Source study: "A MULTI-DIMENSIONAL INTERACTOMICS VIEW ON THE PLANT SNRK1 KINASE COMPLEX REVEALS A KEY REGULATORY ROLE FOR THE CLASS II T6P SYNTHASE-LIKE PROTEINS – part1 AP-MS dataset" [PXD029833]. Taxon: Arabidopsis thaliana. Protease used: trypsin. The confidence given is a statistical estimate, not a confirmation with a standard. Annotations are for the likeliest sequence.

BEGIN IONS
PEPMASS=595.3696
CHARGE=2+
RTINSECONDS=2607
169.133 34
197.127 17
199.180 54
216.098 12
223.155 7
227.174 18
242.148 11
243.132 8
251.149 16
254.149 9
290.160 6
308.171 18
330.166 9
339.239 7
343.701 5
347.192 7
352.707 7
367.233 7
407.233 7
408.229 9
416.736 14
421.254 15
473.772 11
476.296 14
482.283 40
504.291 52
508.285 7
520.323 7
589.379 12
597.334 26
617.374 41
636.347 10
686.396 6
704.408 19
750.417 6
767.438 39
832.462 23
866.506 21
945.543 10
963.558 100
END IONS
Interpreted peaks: y9 = 963.558, a2 = 199.180, PVGIH internal = 504.291, PVGIHI internal = 617.374, y9++ = 482.283, y7 = 767.438, PV-CO internal = 169.133, y5 = 597.334, y8 = 866.506, GIH internal = 308.171, b2 = 227.174, PV internal = 197.127, IH internal = 251.149, GIHI internal = 421.254, SQ internal = 216.098, y2-H2O = 242.148, y9-NH3++ = 473.772, y9-H2O = 945.543, PVG internal = 254.149, y3-NH3 = 330.166, y2-NH3 = 243.132, LPVG internal = 367.233, IH-CO internal = 223.155, y3 = 347.192, y7-NH3 = 750.417
Candidate peptides:
1. ILPVGIHISQL (confident)
Modifications: none; Calculated monoisotopic mass: 1188.7230 Da; Mass error: +1.3 ppm; Cleavages seen: 5 of 10; Protein: Alpha,alpha-trehalose-phosphate synthase [UDP-forming] 5 (TPS5, O23617); Taxon: Arabidopsis thaliana; Residues whose order the peaks leave open: G5-I6, H7-I8, S9-L11